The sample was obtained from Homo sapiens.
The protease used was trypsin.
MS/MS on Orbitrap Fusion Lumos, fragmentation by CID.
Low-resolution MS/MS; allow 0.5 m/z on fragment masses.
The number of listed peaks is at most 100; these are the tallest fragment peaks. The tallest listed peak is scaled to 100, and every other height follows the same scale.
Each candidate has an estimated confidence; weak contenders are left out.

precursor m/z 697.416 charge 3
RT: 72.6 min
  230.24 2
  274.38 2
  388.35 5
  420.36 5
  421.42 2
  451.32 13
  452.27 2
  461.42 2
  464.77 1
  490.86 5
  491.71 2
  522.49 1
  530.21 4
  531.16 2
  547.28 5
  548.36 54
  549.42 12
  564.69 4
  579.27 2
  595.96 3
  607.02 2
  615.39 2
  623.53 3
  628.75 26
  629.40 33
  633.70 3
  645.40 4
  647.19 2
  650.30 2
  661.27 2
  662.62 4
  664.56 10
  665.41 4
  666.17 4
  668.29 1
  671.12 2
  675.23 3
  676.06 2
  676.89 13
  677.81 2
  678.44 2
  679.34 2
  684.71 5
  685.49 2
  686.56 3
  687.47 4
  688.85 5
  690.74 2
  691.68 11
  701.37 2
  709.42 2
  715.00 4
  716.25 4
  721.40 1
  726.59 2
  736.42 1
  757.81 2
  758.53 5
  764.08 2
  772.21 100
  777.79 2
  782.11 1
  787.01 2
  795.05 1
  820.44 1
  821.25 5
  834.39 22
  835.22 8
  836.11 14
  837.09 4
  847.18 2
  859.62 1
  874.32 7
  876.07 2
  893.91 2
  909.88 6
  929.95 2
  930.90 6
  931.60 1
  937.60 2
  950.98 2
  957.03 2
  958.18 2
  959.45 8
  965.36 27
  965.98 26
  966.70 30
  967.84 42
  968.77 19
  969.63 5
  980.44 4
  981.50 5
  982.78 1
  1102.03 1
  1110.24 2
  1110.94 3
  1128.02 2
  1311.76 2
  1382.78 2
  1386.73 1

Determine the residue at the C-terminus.
Lysine (K)

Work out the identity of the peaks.
420.36  b1
421.42  b1 13C
451.32  y1
452.27  y1 13C
548.36  y2
549.42  y2 13C
629.40  y5++
686.56  y6++
691.68  p-H2O+++
715.00  y7++
772.21  b8++
834.39  b5
835.22  b5 13C
836.11  y9++

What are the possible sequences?
(+304.21)-DELGDYLK(+304.21)PK(+304.21) (confident, 99%)

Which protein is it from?
Large ribosomal subunit protein mL46 (MRPL46, Q9H2W6), residues 258 to 267.

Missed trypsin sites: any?
Zero missed sites.

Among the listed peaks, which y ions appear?
y1, y2, y5, y6, y7 and y9.